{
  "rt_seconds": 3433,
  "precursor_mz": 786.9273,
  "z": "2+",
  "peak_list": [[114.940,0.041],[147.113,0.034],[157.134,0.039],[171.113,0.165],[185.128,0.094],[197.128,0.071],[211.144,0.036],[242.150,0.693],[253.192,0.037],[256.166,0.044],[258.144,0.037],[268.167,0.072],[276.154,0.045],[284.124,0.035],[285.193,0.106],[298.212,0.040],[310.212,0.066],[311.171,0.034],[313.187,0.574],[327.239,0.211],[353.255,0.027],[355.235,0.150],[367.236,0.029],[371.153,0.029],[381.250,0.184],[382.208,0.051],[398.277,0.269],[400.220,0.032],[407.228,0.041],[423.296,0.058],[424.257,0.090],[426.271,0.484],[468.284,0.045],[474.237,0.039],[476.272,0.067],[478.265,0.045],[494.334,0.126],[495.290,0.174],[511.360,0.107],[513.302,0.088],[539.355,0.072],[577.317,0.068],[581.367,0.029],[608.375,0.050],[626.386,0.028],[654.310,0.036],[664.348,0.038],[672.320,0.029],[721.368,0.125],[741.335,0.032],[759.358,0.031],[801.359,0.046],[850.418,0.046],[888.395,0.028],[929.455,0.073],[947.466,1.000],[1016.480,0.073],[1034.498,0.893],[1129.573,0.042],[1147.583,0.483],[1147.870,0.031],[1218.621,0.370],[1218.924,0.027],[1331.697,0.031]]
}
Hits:
1. LGALALSPEGSTSLEK | high, 99%
Calculated mass: 1571.8407 Da
Error: -0.4 ppm
Matched intensity: 79%
Cleavages seen: 13 of 15
Protein's organism: Bos taurus
Annotation:
y1 +K 147.11
y2 +E 276.15
y4 +SL 476.27
y5 +T 577.32
y6 +S 664.35
y7 +G 721.37
y8 +E 850.42
y9 +P 947.47
y9^2 474.24
y10 +S 1034.50
y11 +L 1147.58
y12 +A 1218.62
y13 +L 1331.70
b2 +LG 171.11
b3 +A 242.15
b4 +L 355.24
b5 +A 426.27
b6 +L 539.36
b7 +S 626.39
y2-H2O 258.14
y9-H2O 929.46
y10-H2O 1016.48
y11-H2O 1129.57
b7-H2O 608.38
a4 327.24
a5 398.28
a6 511.36
internal-AL-CO 157.13
internal-AL 185.13
internal-ALA 256.17
internal-PEG 284.12
internal-LAL 298.21
internal-GALA 313.19
internal-SPEG 371.15

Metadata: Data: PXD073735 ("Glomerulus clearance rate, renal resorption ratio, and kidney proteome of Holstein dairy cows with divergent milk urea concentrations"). Taxon: Bos taurus. The sample: strain: German Holstein; material: kidney cortex and medulla; medium: total mixed ration, 15% crude protein. Digest: trypsin. Data were collected on Q Exactive HF.